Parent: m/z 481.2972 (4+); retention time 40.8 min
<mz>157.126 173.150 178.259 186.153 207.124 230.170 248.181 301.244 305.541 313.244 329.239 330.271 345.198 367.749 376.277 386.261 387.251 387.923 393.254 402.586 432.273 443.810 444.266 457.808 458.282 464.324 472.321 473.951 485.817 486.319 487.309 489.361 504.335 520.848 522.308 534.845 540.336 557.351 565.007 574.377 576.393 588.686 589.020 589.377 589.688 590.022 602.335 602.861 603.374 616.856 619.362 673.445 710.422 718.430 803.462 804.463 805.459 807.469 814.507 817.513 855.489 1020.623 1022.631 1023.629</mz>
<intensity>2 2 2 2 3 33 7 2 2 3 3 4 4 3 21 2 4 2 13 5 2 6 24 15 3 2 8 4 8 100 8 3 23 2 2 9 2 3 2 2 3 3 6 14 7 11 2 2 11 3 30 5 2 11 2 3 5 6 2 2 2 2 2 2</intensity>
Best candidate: (+229.16)-FK(+229.16)ETERPSIK(+229.16), good
Theoretical neutral mass: 1921.1605 Da; Mass error: -0.4 ppm; Share of listed intensity explained: 15%; Backbone bonds with an ion: 6 of 9; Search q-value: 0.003; Observed mass: 1921.160 Da; Order not fixed by the main ion series: F1-K2, T4-R6
Fragment matches:
230.17: whole tag
376.28: y1+
673.45: y4+
367.75: b2++
489.36: y2+
576.39: y3+
616.86: b6-NH3++
432.27: b3++
Probably mixed in: (+229.16)-VDLK(+229.16)GPHVDQK(+229.16), charge 4, m/z 481.55; its peaks: b2+ 444.27, y2+ 504.34, b3+ 557.35, y3+ 619.36, y4+ 718.43, y5+ 855.49

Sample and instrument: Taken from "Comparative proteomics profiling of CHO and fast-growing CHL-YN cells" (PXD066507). The specimen is from Cricetulus griseus. Sample conditions: tmt channels: CHO-K1-IgG cells, CHL-YN-IgG cells, lung tissue (triplicates); fraction: 12. Enzymatic digestion was performed using trypsin. MS2 spectra: HCD, acquired on Orbitrap Fusion Lumos.